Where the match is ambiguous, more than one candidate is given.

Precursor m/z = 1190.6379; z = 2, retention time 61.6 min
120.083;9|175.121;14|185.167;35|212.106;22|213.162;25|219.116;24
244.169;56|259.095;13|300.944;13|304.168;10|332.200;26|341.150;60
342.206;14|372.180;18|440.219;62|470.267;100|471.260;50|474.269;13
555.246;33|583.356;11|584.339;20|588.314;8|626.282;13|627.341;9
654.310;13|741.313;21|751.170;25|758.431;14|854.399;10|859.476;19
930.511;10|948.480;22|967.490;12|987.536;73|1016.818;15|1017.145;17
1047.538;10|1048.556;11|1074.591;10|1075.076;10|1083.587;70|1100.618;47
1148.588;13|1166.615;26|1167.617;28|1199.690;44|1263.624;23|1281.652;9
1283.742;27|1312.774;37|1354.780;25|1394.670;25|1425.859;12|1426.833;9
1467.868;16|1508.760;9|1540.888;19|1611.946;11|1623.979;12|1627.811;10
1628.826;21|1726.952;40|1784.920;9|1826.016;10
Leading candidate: DVPNEVN[+0.9840]ADIIVIGATGLNAVER - 0.98
Calculated monoisotopic mass: 2379.2282 Da | Mass error: +13.9 ppm | Intensity explained: 44% | Bond coverage: 16 of 22 | Protein match: Universal stress protein (KII88_08655, A0AB35G1F1) | Position in protein: 102-124 | Species: Leuconostoc gelidum | Order not fixed by the main ion series: D1-V2, P3-E5, N7-A8, G17-L18, A20-V21
Peak identities:
m/z 175.121: y1
m/z 304.168: y2
m/z 341.150: PNE internal
m/z 342.206: DII internal
m/z 440.219: VPNE internal
m/z 474.269: y4
m/z 555.246: b5
m/z 588.314: y5
m/z 626.282: PNEVN[+0.9840]A internal
m/z 758.431: y7
m/z 859.476: y8
m/z 930.511: y9
m/z 987.536: y10
m/z 1075.076: y21-NH3 2+
m/z 1083.587: y21 2+
m/z 1100.618: y11
m/z 1199.690: y12
m/z 1263.624: b12-NH3
m/z 1312.774: y13
m/z 1425.859: y14
m/z 1540.888: y15
m/z 1726.952: y17
m/z 1826.016: y18

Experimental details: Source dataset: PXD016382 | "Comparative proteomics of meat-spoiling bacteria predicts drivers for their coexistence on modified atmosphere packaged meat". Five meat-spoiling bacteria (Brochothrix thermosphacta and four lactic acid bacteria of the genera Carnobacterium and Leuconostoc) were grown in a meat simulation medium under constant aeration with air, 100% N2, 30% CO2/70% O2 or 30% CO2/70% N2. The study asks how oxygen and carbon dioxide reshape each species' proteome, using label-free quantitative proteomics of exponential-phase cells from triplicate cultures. Sample details: material: bacterial cells; medium: meat simulation medium; time: exponential growth phase. Digestion enzyme: trypsin. Measured on Q Exactive HF-X (HCD).